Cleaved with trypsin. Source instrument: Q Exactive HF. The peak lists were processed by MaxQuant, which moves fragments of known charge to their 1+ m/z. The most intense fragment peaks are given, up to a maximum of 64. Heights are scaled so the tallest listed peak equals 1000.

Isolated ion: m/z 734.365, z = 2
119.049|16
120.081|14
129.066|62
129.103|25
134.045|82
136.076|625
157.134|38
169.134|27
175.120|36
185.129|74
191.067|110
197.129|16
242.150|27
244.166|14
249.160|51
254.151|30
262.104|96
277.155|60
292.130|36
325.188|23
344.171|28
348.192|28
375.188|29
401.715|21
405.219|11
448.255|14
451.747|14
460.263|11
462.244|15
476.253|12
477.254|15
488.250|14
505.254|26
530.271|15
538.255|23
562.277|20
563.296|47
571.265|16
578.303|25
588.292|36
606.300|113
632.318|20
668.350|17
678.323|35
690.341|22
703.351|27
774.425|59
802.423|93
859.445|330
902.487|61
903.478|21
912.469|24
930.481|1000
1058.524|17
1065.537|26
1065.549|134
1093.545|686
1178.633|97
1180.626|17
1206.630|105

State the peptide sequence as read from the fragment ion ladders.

The precursor sits at m/z 734.365 with charge 2+, so the neutral mass is 1466.715 Da.

Reading from the C-terminal end, the y series starts at water plus a proton (19.018):
y1 134.045: +115.027 = D
y2 191.067: +57.022 = G
y3 262.104: +71.037 = A
y4 375.188: +113.084 = L/I
y5 538.255: +163.067 = Y
The last y ion falls 929.47 short of MH+, which corresponds to a gap, left open

Reading from the N-terminal end, the b series starts at a proton (1.007):
b? 505.254: +504.247 = a gap, left open
b? 606.300: +101.046 = T
b? 703.351: +97.051 = P
b? 802.423: +99.072 = V
b? 859.445: +57.022 = G
b? 930.481: +71.036 = A
b? 1093.545: +163.064 = Y
b? 1206.630: +113.085 = L/I
Whole peptide (MH+, less water) minus the last b ion: 243.08 = a gap that could be D + Q, or E + N, or G + W

That gives [504.247]TPVGAYLAGD; these steps do not settle the rest. L = Leu or Ile.

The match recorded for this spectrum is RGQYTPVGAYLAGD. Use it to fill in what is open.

Gap 504.247 -> RGQY (504.244)
Total: 1466.715 Da calculated, 1466.715 Da from the precursor.

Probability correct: 99%
Fragment matches:
134.045 → y1
191.067 → y2
262.104 → y3
375.188 → y4
538.255 → y5
505.254 → b4
606.300 → b5
703.351 → b6
802.423 → b7
401.715 → b7++
859.445 → b8
930.481 → b9
1093.545 → b10
1206.630 → b11
588.292 → b5-H2O
912.469 → b9-H2O
477.254 → a4
578.303 → a5
774.425 → a7
902.487 → a9
1065.549 → a10
1178.633 → a11
129.066 → internal GA
157.134 → internal LA-CO
169.134 → internal PV-CO
185.129 → internal LA
197.129 → internal PV
242.150 → internal LAG
249.160 → internal YL-CO
254.151 → internal PVG
277.155 → internal YL
292.130 → internal QY
325.188 → internal PVGA
348.192 → internal AYL
488.250 → internal PVGAY
136.076 → Imm-Y